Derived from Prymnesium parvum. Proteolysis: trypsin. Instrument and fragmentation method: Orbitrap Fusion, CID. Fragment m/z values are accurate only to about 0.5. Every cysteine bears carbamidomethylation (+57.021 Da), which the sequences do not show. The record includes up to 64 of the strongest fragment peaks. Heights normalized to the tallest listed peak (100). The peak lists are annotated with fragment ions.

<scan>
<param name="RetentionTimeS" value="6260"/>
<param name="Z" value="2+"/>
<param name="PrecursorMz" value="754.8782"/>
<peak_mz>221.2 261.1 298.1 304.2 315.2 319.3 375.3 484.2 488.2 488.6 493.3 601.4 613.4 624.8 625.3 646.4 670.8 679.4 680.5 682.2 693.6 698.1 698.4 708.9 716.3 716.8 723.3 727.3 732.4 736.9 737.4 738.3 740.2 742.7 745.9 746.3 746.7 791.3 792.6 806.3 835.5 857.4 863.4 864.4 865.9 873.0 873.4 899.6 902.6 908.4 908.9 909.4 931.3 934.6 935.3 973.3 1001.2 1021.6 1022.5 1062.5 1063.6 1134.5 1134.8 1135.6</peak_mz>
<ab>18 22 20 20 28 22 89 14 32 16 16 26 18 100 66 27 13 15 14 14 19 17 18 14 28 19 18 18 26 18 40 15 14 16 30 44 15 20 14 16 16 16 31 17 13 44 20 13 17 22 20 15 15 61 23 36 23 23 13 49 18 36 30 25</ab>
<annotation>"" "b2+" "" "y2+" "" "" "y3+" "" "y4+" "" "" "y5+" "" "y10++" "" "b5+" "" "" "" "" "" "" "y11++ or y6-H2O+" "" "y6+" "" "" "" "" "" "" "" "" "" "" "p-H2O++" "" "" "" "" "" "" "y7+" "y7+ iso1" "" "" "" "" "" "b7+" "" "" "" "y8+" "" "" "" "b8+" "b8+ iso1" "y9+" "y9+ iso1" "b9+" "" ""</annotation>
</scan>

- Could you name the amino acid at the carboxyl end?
  R, arginine.

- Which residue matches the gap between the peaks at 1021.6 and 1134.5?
  The distance between the peaks is 112.9, which fits the residue mass of leucine or isoleucine (L/I), 113.1.

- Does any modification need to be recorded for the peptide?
  Yes. Modification(s): oxidation on M6.

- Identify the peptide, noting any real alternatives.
  LFWQAM[Oxidation]DLIAER (very high, 99%)